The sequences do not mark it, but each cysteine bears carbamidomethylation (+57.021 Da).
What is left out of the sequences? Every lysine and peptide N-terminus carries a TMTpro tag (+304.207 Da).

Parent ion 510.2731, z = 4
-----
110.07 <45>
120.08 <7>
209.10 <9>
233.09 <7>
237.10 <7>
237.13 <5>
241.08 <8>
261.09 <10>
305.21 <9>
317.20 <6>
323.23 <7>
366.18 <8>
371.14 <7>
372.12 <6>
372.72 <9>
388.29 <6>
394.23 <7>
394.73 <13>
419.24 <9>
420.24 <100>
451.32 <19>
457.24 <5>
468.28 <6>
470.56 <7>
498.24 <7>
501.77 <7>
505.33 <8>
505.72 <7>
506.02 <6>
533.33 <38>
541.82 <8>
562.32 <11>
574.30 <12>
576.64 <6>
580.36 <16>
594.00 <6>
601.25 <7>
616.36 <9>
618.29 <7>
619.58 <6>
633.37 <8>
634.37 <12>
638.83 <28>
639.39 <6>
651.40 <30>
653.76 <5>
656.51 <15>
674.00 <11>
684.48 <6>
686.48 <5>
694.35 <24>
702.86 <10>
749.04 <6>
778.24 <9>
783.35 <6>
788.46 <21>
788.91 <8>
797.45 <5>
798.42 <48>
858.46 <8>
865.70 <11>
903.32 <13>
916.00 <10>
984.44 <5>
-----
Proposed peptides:
  DLTQEMEVHAEK [99%]
Chemical formula: C75[13C]14H146N18[15N]4O29S; Error: -3.2 ppm; Protein's organism: Homo sapiens; Observed mass: 2037.063 Da
Fragment ions: y1 at 451.32 | y2 at 580.36 | y3 at 651.40 | y4 at 788.46 | y4^2 at 394.73 | y7^2 at 574.30 | y8^2 at 638.83 | y9^2 at 702.86 | b1 at 420.24 | b2 at 533.33 | b3 at 634.37 | b9^2 at 694.35 | y3-H2O^2 at 317.20 | b3-H2O at 616.36 | a2 at 505.33 | precursor-NH3^4 at 506.02 | internal HA at 209.10 | internal EM-CO at 233.09 | internal VH at 237.13 | internal EM at 261.09 | internal EVH at 366.18 | imm H at 110.07 | whole tag at 305.21

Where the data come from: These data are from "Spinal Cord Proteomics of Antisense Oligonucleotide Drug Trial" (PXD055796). Biological source: Homo sapiens. The sample: run type: fraction series; material: spinal cord tissue; extract: high-pH reversed-phase peptide fraction; fraction: 54. Proteolysis: trypsin. Data were collected with HCD fragmentation on Orbitrap Astral.